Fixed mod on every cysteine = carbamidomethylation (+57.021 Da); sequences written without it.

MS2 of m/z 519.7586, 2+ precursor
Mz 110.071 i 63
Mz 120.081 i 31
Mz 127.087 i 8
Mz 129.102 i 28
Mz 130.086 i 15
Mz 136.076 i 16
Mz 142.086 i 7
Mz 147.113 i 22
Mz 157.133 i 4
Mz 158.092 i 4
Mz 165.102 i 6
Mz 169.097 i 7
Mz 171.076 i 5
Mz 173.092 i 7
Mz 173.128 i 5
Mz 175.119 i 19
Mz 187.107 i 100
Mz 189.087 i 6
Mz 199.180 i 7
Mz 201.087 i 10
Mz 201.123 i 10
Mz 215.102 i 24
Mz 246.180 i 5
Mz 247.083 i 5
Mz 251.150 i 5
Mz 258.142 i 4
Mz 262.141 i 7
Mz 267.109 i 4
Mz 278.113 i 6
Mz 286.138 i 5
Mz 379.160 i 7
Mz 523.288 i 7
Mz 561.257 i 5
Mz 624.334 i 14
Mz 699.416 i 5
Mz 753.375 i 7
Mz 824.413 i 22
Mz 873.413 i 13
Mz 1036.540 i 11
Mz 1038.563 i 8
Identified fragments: {"y1": 147.113, "y2": 246.180, "y4": 523.288, "y5": 624.334, "y6": 753.375, "y7": 824.413, "b2": 215.102, "b3": 286.138, "y1-H2O": 129.102, "y1-NH3": 130.086, "a2": 187.107, "a3": 258.142, "internal TS-H2O": 171.076, "internal AE-CO": 173.092, "internal TS": 189.087, "internal AE": 201.087, "internal SW[Trp->Kynurenin]": 278.113, "internal TSW[Trp->Kynurenin]": 379.160}
Best match: DVAETSW[Trp->Kynurenin]VK 90%
PTMs: oxidation to kynurenine on W7; Formula: C45H71N11O17; Calculated mass: 1037.5029 Da; Matched intensity: 54%; Bond coverage: 6 of 8; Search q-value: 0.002; Precursor neutral mass: 1037.503 Da; Order taken from the database: D1-V2, S6-W7

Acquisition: The study's record names Spodoptera frugiperda and Trichoplusia ni. Enzyme: trypsin. Processing: isotope clusters collapsed and converted to charge 1; other peaks left as measured.